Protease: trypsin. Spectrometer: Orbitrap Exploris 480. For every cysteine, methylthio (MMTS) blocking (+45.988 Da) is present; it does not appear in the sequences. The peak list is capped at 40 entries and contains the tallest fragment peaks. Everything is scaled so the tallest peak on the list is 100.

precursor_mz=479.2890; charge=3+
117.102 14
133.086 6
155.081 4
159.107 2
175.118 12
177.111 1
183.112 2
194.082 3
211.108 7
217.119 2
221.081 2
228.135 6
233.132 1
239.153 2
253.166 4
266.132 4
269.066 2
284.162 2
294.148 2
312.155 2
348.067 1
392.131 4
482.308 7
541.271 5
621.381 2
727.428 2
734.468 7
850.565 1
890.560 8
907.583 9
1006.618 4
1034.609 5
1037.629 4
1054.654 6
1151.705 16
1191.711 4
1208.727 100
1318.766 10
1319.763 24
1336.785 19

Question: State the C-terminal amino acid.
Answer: R, that is, arginine.

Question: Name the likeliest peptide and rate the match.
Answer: VQGPFGVIRPPLR, probability 0.99

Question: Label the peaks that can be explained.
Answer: {"internal-GP": 155.081, "y_1": 175.118, "b_2-NH3": 211.108, "b_2": 228.135, "y_4": 482.308, "y_5-NH3": 621.381, "y_6-NH3": 734.468, "y_7": 850.565, "y_8-NH3": 890.560, "y_8": 907.583, "y_9-NH3": 1037.629, "y_9": 1054.654, "y_10": 1151.705, "y_11-NH3": 1191.711, "y_11": 1208.727, "y_12-NH3": 1319.763, "y_12": 1336.785}

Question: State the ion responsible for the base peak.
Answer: The ion y_11 gives the peak at m/z 1208.727; it corresponds to the last 11 residues (GPFGVIRPPLR), charge 1+.

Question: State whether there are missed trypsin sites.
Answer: The peptide contains none.

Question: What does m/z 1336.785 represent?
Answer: Ion: y_12. m/z: 1336.785. Corresponds to the last 12 residues (QGPFGVIRPPLR), charge 1+.

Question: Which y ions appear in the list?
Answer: y1, y4, y7, y8, y9, y10, y11 and y12.